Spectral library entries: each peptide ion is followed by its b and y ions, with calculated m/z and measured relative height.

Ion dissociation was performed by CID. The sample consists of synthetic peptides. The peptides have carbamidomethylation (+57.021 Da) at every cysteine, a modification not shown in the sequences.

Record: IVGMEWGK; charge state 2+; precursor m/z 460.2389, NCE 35
213.160 23 b2
260.132 2 y4 2+
390.214 1 y3
403.697 1 y7 2+
519.256 3 y4
650.297 2 y5
707.318 100 y6
806.387 5 y7

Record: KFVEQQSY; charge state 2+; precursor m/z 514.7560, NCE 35
182.081 49 y1
269.113 47 y2
276.171 6 b2
375.239 42 b3
380.703 3 b6 2+
397.172 23 y3
424.219 34 b7 2+
504.282 36 b4
525.230 18 y4
632.340 31 b5
654.273 29 y5
753.341 7 y6
760.399 66 b6
847.431 100 b7

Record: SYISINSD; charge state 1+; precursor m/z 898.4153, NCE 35
335.120 6 y3
364.187 4 b3
448.204 27 y4
451.219 41 b4
564.303 100 b5
678.346 69 b6
765.378 51 b7

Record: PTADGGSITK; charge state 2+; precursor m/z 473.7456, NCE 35
147.113 2 y1
199.108 23 b2
248.160 6 y2
253.153 1 y5 2+
270.145 4 b3
361.245 1 y3
385.172 25 b4
425.219 2 y9 2+
442.193 2 b5
448.277 2 y4
505.298 4 y5
562.320 38 y6
586.247 1 b7
677.346 31 y7
699.331 2 b8
748.384 100 y8
800.378 3 b9
849.431 39 y9